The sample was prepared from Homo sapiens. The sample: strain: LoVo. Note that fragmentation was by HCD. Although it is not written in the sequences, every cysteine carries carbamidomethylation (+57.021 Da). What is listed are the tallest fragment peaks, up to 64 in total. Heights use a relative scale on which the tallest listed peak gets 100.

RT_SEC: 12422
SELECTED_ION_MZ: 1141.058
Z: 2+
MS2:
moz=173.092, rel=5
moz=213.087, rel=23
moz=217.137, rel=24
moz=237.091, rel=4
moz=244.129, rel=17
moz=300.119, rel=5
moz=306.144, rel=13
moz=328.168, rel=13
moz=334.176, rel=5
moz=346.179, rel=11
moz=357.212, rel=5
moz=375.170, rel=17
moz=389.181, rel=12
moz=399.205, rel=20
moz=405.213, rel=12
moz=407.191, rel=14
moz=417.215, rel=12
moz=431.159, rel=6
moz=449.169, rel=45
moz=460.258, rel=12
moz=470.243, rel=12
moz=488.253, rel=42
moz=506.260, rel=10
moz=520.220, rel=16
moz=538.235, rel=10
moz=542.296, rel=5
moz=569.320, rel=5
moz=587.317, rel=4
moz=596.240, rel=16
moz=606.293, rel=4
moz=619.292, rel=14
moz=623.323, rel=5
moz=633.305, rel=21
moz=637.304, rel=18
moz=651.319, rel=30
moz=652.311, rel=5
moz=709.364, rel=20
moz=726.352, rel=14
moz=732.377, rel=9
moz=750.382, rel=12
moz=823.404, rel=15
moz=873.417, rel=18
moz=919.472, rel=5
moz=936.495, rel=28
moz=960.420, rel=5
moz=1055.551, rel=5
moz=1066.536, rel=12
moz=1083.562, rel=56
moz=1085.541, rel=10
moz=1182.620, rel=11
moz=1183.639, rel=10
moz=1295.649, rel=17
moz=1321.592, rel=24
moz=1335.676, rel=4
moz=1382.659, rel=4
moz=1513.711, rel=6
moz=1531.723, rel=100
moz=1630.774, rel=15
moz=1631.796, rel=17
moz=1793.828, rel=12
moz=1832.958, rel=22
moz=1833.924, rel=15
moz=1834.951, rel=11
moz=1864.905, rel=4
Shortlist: {"MITAAYVPLPTYHNLFPDSM": 0.99}
Mods: none
Chemical formula: C106H157N23O29S2
Explained intensity: 64%
Bond coverage: 11 of 19
Protein match: RNA-binding protein 39 (RBM39, Q14498)
Residues: 500-519
Protein's organism: Homo sapiens
Neutral mass: 2280.101 Da
What each peak is: 173.092 is int. TA, 213.087 is int. PD, 217.137 is a2+, 237.091 is y2+, 244.129 is int. TAA, 300.119 is int. PDS, 306.144 is int. AAY, 328.168 is b3-H2O+, 334.176 is int. AYV, 346.179 is b3+, 357.212 is int. ITAA, 399.205 is b4-H2O+, 405.213 is int. AAYV, 407.191 is int. TAAY, 417.215 is b4+, 431.159 is y4-H2O+, 449.169 is y4+, 460.258 is a5+, 470.243 is b5-H2O+, 488.253 is b5+, 596.240 is y5+, 623.323 is a6+, 633.305 is b6-H2O+, 651.319 is b6+, 709.364 is int. PLPTYH, 726.352 is int. PTYHNL, 732.377 is b7-H2O+, 750.382 is b7+, 960.420 is y8+, 1066.536 is b19++, 1321.592 is y11+, 1513.711 is y13-H2O+, 1531.723 is y13+, 1630.774 is y14+, 1793.828 is y15+, 1832.958 is b16+, 1864.905 is y16+